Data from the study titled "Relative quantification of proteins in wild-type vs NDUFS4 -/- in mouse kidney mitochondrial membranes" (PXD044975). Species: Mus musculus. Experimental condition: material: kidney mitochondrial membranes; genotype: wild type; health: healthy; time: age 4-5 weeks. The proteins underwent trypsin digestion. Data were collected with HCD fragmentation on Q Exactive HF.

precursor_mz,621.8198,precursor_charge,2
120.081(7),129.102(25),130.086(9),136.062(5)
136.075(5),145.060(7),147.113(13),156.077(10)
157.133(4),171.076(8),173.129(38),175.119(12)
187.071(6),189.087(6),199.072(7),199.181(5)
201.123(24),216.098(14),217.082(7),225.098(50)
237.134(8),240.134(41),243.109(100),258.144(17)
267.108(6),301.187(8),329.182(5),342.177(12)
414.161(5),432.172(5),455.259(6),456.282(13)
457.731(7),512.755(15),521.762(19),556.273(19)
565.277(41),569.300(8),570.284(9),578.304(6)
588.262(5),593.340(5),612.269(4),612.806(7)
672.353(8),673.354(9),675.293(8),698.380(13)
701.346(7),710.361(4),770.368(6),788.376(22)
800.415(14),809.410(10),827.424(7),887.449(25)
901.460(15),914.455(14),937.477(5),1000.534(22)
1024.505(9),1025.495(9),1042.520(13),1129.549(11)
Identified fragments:
145.060,int. SG
173.129,a2
189.087,int. SE-CO
199.072,int. SE-H2O
201.123,b2
216.098,int. SGA
217.082,int. SE
225.098,y2-H2O
237.134,int. VH
240.134,b3-H2O
243.109,y2
258.144,b3
301.187,a4
329.182,b4
342.177,y3
455.259,y4
456.282,int. KDIV
457.731,y8^2
512.755,y10-H2O^2
521.762,y10^2
556.273,y11-H2O^2
565.277,y11^2
569.300,b11^2
570.284,y5
612.806,precursor-H2O^2
673.354,b7
698.380,y6
770.368,b8-H2O
788.376,b8
809.410,y7-H2O
827.424,y7
901.460,b9
914.455,y8
1000.534,b10
1024.505,y10-H2O
1025.495,y10-NH3
1042.520,y10
1129.549,y11
What it could be:
1. ISGASEKDIVHS [99%]
Modifications: none | Elemental formula: C52H87N15O20 | Mass error: -0.1 ppm | Matched intensity: 75% | Bonds covered: 11 of 11 | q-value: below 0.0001 | Protein's organism: Mus musculus | Stretches of unproven order: none